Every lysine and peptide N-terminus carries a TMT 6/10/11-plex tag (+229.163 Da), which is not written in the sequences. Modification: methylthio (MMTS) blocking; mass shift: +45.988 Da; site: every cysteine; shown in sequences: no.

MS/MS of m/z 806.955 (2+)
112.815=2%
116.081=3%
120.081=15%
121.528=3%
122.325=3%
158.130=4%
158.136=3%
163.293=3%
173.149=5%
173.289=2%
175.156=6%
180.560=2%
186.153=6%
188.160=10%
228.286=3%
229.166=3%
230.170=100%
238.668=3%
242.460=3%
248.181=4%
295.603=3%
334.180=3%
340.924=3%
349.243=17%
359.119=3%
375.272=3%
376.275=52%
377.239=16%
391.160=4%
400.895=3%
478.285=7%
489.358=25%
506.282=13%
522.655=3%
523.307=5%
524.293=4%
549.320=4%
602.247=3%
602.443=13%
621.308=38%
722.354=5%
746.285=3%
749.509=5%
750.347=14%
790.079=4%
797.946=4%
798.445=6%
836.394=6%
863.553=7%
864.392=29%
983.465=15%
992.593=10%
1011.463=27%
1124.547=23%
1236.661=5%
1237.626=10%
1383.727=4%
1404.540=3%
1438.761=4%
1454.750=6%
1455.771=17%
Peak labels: 376.275 -> y1 +K, 489.358 -> y2 +L, 602.443 -> y3 +L, 749.509 -> y4 +F, 863.553 -> y5 +N, 992.593 -> y6 +E, 1236.661 -> y8 +ED, 377.239 -> b1 +F, 506.282 -> b2 +E, 621.308 -> b3 +D, 750.347 -> b4 +E, 864.392 -> b5 +N, 1011.463 -> b6 +F, 1124.547 -> b7 +L, 1237.626 -> b8 +L, 349.243 -> a1, 478.285 -> a2, 722.354 -> a4, 836.394 -> a5, 983.465 -> a6, 797.946 -> precursor-H2O(2+), 798.445 -> precursor-NH3(2+), 359.119 -> int(DEN), 391.160 -> int(ENF), 120.081 -> imm F, 230.170 -> cleaved tag
Best hit: FEDENFLLK - 0.99
Modified residues: only the fixed ones; Elemental formula: C70[13C]8H119N13[15N]2O21; Calculated monoisotopic mass: 1611.8914 Da; Explained intensity: 77%; Bond coverage: 8 of 8; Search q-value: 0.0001

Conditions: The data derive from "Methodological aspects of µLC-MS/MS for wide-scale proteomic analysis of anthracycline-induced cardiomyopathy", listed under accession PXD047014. Organism of origin: Oryctolagus cuniculus. Recorded for this sample: strain: New Zealand White; material: left ventricular myocardium; tmt channels: daunorubicin-treated and saline control, 3 animals each. Protein cleavage by trypsin. The spectra come from Q Exactive, and fragmentation was by HCD.